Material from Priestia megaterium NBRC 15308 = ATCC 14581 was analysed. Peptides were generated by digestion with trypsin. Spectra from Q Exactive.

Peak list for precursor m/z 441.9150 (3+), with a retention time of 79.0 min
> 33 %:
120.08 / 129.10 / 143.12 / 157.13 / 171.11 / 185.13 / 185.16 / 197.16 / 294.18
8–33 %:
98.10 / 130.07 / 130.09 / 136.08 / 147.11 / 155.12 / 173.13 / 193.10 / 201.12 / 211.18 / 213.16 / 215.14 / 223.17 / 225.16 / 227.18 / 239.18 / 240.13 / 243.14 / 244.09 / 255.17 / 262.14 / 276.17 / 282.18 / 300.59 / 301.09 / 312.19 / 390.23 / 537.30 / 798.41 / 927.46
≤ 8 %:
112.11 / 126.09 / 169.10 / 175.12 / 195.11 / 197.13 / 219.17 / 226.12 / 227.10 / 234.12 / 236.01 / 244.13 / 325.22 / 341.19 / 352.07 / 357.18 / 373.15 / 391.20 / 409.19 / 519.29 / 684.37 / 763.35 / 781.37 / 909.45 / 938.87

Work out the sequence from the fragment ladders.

Precursor (3+) at m/z 441.9150: neutral mass 1322.723 Da.

Reading from the C-terminal end, the y series starts at water plus a proton (19.018):
y1 147.11: +128.09 = K
y2 262.14: +115.03 = D
y3 390.23: +128.09 = K
y4 537.30: +147.07 = F
y5 684.37: +147.07 = F
y6 798.41: +114.04 = N
y7 927.46: +129.05 = E
Remaining mass between the last y ion and MH+: 396.27 = residues not identified by this step

The steps fix (396.27 Da)ENFFKDK, where a mass stands for residues that they leave open.

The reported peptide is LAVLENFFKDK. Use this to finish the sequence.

LAVL accounts for the 396.27 gap (calc. 396.274).
The whole peptide comes to 1322.723 Da, against 1322.723 measured.

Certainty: 0.99
Annotation:
  147.11 y1
  262.14 y2
  390.23 y3
  537.30 y4
  684.37 y5
  798.41 y6
  927.46 y7
  185.13 b2
  129.10 y1-H2O
  130.09 y1-NH3
  244.13 y2-H2O
  519.29 y4-H2O
  391.20 y6-NH3^2
  909.45 y7-H2O
  157.13 a2
  357.18 LEN internal
  409.19 NFF internal
  120.08 immonium F